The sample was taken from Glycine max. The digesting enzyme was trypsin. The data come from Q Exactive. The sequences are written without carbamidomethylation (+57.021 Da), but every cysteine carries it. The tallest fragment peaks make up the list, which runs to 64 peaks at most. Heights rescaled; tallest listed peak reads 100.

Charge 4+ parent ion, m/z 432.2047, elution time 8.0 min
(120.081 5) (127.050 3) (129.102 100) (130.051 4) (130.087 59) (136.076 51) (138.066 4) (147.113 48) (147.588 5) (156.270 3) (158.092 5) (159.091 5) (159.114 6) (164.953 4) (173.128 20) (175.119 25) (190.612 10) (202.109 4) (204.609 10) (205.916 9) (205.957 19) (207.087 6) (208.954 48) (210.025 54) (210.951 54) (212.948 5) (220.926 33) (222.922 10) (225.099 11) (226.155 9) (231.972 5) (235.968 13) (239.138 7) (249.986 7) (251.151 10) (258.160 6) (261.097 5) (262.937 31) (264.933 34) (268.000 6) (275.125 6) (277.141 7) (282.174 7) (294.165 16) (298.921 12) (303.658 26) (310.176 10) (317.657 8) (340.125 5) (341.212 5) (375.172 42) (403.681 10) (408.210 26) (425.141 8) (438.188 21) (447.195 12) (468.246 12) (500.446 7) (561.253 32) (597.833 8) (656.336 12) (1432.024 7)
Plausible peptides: {"HRNPEDGSIDHSAYK": "very high, 99%"}
Modifications: none
Bond coverage: 10 of 14
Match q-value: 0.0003
Order not fixed by the main ion series: H1-R2, P4-E5, I9-D10, S12-A13
Labelled peaks:
mz,ion
147.113,y1 +K
310.176,y2 +Y
468.246,y4 +SA
294.165,b2 +HR
147.588,b2^2
408.210,b3 +N
204.609,b3^2
317.657,b5^2 +PE
375.172,b6^2 +D
403.681,b7^2 +G
447.195,b8^2 +S
561.253,b10^2 +ID
129.102,y1-H2O
130.087,y1-NH3
277.141,b2-NH3
438.188,b8-H2O^2
340.125,int. DHS
136.076,imm Y